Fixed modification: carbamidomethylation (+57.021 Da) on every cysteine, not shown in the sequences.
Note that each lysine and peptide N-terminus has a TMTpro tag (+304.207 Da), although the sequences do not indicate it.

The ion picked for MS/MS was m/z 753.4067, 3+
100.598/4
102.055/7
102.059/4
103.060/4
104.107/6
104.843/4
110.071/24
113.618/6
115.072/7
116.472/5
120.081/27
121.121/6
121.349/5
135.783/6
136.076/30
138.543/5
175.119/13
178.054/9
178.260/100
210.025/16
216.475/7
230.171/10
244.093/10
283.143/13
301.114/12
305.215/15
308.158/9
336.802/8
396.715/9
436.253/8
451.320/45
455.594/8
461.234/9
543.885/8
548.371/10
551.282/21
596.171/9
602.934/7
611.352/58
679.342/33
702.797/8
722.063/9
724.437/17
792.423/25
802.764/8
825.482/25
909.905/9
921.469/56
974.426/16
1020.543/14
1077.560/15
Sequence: MDQLEVGNELTLCK [99%]
Elemental formula: C84[13C]14H166N20[15N]4O31S2
Calculated mass: 2257.1943 Da
Precursor mass error: +1.7 ppm
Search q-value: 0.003
Order not fixed by the main ion series: N8-L10
Fragment matches: y2 (611.352); b5 (921.469); y1 (451.320); b3 (679.342); y4 (825.482); b4 (792.423); b2 (551.282); y3 (724.437); whole tag (305.215); b7 (1077.560); b6 (1020.543); GNE internal (301.114); b1 (436.253); Imm-E (102.055)

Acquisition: This one is from Mus musculus. Recorded for this sample: material: heart. The protease used was trypsin. The mass spectrometer used was Orbitrap Fusion Lumos, with HCD as the fragmentation method.